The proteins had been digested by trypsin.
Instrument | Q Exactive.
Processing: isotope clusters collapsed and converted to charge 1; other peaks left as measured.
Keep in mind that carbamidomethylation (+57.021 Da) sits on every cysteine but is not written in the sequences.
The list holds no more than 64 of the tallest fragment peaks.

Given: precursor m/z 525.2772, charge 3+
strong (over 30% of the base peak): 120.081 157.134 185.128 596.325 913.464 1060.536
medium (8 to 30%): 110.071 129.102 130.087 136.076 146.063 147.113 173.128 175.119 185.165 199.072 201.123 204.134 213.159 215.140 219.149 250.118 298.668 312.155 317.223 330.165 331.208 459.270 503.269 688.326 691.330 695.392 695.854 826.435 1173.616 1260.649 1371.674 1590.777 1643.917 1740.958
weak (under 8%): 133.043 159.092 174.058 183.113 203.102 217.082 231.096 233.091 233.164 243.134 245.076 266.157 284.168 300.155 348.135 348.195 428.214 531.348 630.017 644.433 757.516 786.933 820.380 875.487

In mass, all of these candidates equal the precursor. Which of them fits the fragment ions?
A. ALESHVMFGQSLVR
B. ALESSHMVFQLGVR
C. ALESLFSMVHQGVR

ALESLFSMVHQGVR, candidate C.

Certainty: confident, 99%
Ion assignments: y1 (175.119), y3 (331.208), y4 (459.270), y5 (596.325), y5^2+ (298.668), y6 (695.392), y7 (826.435), y8 (913.464), y9 (1060.536), y10 (1173.616), y11 (1260.649), b2 (185.128), y12-H2O (1371.674), a2 (157.134), internal-SL-CO (173.128), internal-SL-H2O (183.113), internal-ES-H2O (199.072), internal-SL (201.123), internal-LE-CO (215.140), internal-ES (217.082), internal-LE (243.134), internal-LES-H2O (312.155), internal-LES (330.165), imm H (110.071), imm F (120.081)